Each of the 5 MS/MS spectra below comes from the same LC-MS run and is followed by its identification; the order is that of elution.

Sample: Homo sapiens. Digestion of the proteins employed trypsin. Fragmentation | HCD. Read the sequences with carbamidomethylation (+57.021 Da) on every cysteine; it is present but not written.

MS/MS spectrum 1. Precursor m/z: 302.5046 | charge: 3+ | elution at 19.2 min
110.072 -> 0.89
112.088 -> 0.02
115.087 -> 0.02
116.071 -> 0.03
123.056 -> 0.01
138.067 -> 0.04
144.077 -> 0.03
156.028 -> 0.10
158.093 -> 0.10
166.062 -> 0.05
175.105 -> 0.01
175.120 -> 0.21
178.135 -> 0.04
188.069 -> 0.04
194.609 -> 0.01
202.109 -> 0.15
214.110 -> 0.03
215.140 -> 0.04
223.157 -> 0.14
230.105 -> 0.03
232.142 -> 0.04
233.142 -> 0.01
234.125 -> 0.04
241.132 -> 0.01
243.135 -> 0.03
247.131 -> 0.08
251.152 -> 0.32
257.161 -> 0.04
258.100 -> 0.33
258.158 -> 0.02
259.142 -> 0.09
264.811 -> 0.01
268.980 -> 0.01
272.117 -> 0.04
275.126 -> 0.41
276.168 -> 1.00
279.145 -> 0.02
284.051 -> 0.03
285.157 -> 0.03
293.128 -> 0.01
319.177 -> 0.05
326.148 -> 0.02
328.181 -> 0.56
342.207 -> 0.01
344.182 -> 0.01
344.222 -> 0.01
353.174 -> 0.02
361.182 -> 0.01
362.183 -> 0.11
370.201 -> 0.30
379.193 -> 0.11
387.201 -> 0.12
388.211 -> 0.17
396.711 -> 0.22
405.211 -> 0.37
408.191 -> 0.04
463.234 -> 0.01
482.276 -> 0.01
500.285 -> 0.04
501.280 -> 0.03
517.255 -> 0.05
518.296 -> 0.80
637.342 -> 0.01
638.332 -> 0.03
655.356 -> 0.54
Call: IHHLETR
P(correct): 99%
Explained peaks: y1 at 175.12, y2 at 276.17, y3 at 405.21, y4 at 518.30, y5 at 655.36, y5²⁺ at 328.18, y6²⁺ at 396.71, y6³⁺ at 264.81, b2 at 251.15, b3 at 388.21, b3²⁺ at 194.61, y1-NH3 at 158.09, y2-H2O at 258.16, y2-NH3 at 259.14, y3-H2O at 387.20, y4-H2O at 500.29, y5-H2O at 637.34, y5-NH3 at 638.33, y5-H2O²⁺ at 319.18, b2-H2O at 233.14, b3-H2O at 370.20, a2 at 223.16, internal-LE-CO at 215.14, internal-LE at 243.14, internal-HH-CO at 247.13, internal-HH at 275.13, internal-LET at 344.18, internal-HHLE at 517.26, imm(H) at 110.07, imm(R-NH3) at 112.09

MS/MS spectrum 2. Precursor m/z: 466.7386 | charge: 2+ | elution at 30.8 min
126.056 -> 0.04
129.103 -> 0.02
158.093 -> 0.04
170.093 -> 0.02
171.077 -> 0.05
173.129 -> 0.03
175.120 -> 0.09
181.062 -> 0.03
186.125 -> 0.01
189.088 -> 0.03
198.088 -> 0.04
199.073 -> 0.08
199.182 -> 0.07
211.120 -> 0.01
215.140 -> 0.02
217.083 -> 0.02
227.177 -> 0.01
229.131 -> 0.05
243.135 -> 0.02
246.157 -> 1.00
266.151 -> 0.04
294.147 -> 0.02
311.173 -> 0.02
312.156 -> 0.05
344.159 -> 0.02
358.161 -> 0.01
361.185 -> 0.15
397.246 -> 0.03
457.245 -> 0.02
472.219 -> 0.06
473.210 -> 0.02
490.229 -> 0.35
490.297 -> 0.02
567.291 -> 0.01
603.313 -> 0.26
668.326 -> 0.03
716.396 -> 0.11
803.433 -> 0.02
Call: Q(+0.98)SLIEDAR
P(correct): 85%
Also possible: QSLIEDAR picked at isotope +1, 15%
The extra dalton could be deamidation or an isotope peak.
Explained peaks for the leading candidate: y1 at 175.12, y2 at 246.16, y3 at 361.19, y4 at 490.23, y5 at 603.31, y6 at 716.40, y7 at 803.43, b2 at 217.08, y1-NH3 at 158.09, y2-NH3 at 229.13, y3-NH3 at 344.16, y4-H2O at 472.22, b2-H2O at 199.07, b3-H2O at 312.16, a2 at 189.09, internal-LI-CO at 199.18, internal-IE-CO at 215.14, internal-LI at 227.18, internal-IE at 243.14, internal-IED at 358.16

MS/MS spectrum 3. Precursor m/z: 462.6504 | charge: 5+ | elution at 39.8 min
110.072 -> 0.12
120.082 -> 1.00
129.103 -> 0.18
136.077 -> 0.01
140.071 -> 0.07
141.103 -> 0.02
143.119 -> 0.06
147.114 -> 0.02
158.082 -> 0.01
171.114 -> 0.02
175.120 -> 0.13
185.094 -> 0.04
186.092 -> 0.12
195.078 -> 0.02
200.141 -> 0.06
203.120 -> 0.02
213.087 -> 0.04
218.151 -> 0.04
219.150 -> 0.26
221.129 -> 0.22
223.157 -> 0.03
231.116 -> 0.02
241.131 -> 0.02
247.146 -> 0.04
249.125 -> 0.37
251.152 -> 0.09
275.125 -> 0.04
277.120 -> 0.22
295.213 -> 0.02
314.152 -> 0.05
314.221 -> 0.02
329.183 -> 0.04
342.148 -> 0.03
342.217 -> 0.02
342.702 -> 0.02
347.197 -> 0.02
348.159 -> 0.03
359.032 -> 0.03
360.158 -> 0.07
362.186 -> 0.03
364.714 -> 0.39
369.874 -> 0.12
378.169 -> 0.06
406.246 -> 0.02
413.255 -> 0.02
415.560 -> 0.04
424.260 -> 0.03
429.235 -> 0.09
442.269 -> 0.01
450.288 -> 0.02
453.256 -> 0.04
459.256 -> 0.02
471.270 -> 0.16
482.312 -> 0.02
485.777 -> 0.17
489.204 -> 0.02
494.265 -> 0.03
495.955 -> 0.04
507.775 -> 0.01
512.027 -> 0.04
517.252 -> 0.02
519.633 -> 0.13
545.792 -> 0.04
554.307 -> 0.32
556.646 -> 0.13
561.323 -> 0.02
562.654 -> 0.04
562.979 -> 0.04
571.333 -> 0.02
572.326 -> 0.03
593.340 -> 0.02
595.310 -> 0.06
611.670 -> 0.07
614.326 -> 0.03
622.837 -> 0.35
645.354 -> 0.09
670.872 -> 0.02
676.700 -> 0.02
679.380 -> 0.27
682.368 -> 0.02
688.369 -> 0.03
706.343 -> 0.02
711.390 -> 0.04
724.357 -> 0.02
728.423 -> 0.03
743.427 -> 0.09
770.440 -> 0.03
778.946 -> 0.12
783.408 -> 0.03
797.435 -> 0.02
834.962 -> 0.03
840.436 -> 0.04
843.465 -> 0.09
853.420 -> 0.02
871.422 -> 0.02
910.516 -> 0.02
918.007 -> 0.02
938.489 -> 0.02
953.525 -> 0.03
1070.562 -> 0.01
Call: VFETFEAKIHHLETRPAQR
P(correct): 99%
Explained peaks: y1 at 175.12, y4 at 471.27, y6 at 728.42, y6²⁺ at 364.71, y7²⁺ at 429.24, y8²⁺ at 485.78, y9²⁺ at 554.31, y9³⁺ at 369.87, y10²⁺ at 622.84, y10³⁺ at 415.56, y11²⁺ at 679.38, y11³⁺ at 453.26, y12²⁺ at 743.43, y12³⁺ at 495.96, y13²⁺ at 778.95, y13³⁺ at 519.63, y14²⁺ at 843.47, y14³⁺ at 562.65, y15³⁺ at 611.67, y16³⁺ at 645.35, y17³⁺ at 688.37, b2 at 247.15, y6-NH3 at 711.39, y7-NH3 at 840.44, y8-NH3 at 953.53, y9-NH3²⁺ at 545.79, y10-NH3²⁺ at 614.33, y11-NH3²⁺ at 670.87, y13-NH3²⁺ at 770.44, y14-NH3²⁺ at 834.96, a2 at 219.15, internal-AK at 200.14, internal-TF-CO at 221.13, internal-IH-CO at 223.16, internal-TF-H2O at 231.12, internal-TF at 249.13, internal-IH at 251.15, internal-HH at 275.13, internal-FE at 277.12, internal-EAK at 329.18, internal-FEA at 348.16, internal-FET-H2O at 360.16, internal-FET at 378.17, internal-EAKI at 442.27, internal-AKIH at 450.29, internal-HHLE at 517.25, imm(H) at 110.07, imm(F) at 120.08

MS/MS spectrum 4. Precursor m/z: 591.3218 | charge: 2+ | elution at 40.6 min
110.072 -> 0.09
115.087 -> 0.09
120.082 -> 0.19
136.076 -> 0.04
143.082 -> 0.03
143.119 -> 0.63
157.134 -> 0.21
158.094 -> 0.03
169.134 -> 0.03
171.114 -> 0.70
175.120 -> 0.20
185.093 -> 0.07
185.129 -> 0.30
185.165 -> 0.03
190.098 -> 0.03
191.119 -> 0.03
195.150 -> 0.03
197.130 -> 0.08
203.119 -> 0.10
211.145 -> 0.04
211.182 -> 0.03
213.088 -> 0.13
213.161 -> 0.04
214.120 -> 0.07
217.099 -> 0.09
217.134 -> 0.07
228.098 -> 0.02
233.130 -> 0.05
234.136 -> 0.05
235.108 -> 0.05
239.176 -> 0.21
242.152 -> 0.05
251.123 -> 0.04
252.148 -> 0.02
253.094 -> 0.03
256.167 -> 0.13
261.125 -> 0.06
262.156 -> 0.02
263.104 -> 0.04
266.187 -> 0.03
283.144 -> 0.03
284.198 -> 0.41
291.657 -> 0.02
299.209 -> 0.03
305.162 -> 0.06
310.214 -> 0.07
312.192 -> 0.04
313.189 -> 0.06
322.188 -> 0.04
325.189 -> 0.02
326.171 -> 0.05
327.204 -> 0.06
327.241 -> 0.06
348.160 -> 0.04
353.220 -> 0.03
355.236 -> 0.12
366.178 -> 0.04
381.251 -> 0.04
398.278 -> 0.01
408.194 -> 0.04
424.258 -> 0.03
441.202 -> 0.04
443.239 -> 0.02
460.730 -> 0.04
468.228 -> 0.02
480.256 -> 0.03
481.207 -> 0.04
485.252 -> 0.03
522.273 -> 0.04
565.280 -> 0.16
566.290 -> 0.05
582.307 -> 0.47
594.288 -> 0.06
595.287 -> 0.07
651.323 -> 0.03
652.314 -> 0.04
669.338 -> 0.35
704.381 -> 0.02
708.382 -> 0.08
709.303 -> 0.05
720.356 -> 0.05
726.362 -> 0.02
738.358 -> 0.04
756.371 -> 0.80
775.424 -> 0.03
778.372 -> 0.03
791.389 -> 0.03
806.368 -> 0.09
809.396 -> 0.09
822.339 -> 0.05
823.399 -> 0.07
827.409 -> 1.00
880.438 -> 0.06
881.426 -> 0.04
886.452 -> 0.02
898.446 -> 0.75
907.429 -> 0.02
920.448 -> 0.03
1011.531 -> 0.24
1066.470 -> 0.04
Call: AVLAASSPYFR
P(correct): 99%
Explained peaks: y1 at 175.12, y2 at 322.19, y3 at 485.25, y4 at 582.31, y5 at 669.34, y6 at 756.37, y7 at 827.41, y8 at 898.45, y9 at 1011.53, b2 at 171.11, b3 at 284.20, b4 at 355.24, y1-NH3 at 158.09, y2-NH3 at 305.16, y3-NH3 at 468.23, y4-NH3 at 565.28, y5-H2O at 651.32, y5-NH3 at 652.31, y5-H2O²⁺ at 326.17, y6-H2O at 738.36, y7-H2O at 809.40, y8-H2O at 880.44, y8-NH3 at 881.43, b3-H2O at 266.19, a2 at 143.12, a4 at 327.24, internal-AA-CO at 115.09, internal-AA at 143.08, internal-LA-CO at 157.13, internal-SP at 185.09, internal-LA at 185.13, internal-VL-CO at 185.17, internal-VL at 213.16, internal-PY-CO at 233.13, internal-LAA at 256.17, internal-PY at 261.13, internal-PYF at 408.19, imm(F) at 120.08, imm(Y) at 136.08

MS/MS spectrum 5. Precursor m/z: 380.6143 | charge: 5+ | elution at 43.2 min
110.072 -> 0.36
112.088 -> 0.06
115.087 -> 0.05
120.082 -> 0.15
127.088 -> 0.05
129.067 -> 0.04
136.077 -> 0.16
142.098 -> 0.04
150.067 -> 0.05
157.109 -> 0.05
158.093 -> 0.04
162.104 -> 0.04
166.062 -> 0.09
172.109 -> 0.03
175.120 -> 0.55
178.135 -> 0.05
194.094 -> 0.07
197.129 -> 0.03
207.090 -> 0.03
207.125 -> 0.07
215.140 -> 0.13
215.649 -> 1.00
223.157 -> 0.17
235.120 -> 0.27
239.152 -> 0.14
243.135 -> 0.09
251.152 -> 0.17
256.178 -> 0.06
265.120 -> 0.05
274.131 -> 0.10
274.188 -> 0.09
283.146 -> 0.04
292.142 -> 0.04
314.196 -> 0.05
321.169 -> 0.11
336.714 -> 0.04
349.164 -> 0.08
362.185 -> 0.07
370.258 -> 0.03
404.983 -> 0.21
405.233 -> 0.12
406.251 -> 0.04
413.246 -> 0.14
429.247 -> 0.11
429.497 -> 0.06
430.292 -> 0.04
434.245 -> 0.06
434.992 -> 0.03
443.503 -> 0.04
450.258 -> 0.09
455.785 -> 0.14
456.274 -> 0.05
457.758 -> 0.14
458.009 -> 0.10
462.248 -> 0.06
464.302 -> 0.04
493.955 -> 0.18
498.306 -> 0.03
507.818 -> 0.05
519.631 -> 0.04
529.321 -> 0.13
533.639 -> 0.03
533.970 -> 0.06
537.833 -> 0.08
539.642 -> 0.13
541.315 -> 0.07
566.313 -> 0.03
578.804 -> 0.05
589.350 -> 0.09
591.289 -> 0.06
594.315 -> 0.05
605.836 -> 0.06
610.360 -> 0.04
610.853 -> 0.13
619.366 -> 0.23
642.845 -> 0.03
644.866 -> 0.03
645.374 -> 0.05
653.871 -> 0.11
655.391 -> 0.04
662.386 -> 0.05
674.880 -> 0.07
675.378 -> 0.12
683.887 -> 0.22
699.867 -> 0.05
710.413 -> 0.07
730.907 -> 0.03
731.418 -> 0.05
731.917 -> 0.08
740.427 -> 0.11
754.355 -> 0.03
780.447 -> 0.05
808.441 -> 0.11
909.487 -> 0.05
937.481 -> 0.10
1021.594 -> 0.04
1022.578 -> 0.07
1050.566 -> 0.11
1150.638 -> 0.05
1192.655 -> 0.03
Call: AGGPHLEYFVRLEVRR
P(correct): 99%
Explained peaks: y1 at 175.12, y3 at 430.29, y3²⁺ at 215.65, y5²⁺ at 336.71, y7²⁺ at 464.30, y8²⁺ at 537.83, y9²⁺ at 619.37, y9³⁺ at 413.25, y10²⁺ at 683.89, y11²⁺ at 740.43, y11³⁺ at 493.96, y12³⁺ at 539.64, b2 at 129.07, y1-H2O at 157.11, y2-NH3 at 314.20, y5-NH3 at 655.39, y6-NH3²⁺ at 406.25, y7-NH3²⁺ at 455.79, y8-NH3²⁺ at 529.32, y9-H2O²⁺ at 610.36, y9-NH3²⁺ at 610.85, y10-H2O²⁺ at 674.88, y10-NH3²⁺ at 675.38, y11-H2O²⁺ at 731.42, y11-NH3²⁺ at 731.92, a3 at 158.09, internal-PH-CO at 207.13, internal-LE-CO at 215.14, internal-HL-CO at 223.16, internal-PH at 235.12, internal-LE at 243.14, internal-HL at 251.15, internal-VR at 256.18, internal-GPH at 292.14, internal-GGPH at 349.16, internal-VRLE at 498.31, internal-YFVR at 566.31, imm(H) at 110.07, imm(R-NH3) at 112.09, imm(F) at 120.08, imm(Y) at 136.08